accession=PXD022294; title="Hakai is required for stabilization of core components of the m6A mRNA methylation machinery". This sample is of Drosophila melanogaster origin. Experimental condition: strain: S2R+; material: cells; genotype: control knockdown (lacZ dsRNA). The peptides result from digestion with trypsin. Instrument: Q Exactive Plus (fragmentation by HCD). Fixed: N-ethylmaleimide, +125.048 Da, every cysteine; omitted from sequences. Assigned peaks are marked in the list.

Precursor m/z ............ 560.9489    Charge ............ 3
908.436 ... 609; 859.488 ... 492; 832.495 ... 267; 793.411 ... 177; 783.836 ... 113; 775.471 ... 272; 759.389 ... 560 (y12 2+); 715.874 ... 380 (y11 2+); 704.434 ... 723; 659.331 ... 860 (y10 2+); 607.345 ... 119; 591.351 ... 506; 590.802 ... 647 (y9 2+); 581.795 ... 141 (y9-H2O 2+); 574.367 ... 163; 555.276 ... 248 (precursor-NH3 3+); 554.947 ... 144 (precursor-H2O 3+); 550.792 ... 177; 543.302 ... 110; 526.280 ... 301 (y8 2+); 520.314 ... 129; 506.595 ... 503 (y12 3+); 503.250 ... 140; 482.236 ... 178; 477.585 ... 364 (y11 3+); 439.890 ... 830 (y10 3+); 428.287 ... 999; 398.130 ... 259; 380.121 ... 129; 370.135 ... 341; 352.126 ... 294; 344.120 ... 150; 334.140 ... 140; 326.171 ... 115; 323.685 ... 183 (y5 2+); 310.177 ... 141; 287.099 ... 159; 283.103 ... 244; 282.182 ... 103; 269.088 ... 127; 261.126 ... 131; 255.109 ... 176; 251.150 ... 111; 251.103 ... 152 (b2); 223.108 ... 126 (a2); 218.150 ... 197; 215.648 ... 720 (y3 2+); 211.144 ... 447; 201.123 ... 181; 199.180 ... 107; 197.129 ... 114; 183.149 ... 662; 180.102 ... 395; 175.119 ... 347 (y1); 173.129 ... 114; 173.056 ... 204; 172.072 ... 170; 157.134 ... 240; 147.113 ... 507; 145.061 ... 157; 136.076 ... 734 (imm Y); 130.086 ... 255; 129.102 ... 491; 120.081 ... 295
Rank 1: YSLHEYIETDVRR (99%)
Elemental formula: C74H113N21O24
Mass error: -1.1 ppm
Intensity explained: 37%
Backbone bonds with an ion: 8 of 12
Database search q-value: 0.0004
Observed mass: 1679.825 Da
Residues whose order the peaks leave open: Y6-E8, T9-D10, V11-R12